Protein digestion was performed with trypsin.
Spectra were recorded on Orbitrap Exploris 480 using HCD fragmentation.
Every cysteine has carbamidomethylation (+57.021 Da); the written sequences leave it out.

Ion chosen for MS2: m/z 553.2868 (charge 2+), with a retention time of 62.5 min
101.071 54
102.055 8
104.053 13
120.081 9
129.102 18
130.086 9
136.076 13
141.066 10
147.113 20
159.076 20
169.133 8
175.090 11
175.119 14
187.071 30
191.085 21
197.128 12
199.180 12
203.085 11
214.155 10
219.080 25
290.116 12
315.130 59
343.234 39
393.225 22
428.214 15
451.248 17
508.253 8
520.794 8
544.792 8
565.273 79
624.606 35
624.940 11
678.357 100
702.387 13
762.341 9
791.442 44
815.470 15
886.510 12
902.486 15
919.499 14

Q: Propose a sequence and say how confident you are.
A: GEQIIGDFAR
Conf.: 0.99

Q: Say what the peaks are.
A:
- 101.071: immonium Q
- 102.055: immonium E
- 120.081: immonium F
- 159.076: a2
- 175.119: y1
- 187.071: b2
- 315.130: b3
- 393.225: y3
- 428.214: b4
- 451.248: y8-H2O++
- 508.253: y4
- 565.273: y5
- 678.357: y6
- 791.442: y7
- 919.499: y8
Probable second peptide in the scan: M(ox)AALMEVPVK, charge 2, m/z 552.79; its peaks: y1 147.113, b2 219.080, b3 290.116, y3 343.234, y6 702.387, y7 815.470, y8 886.510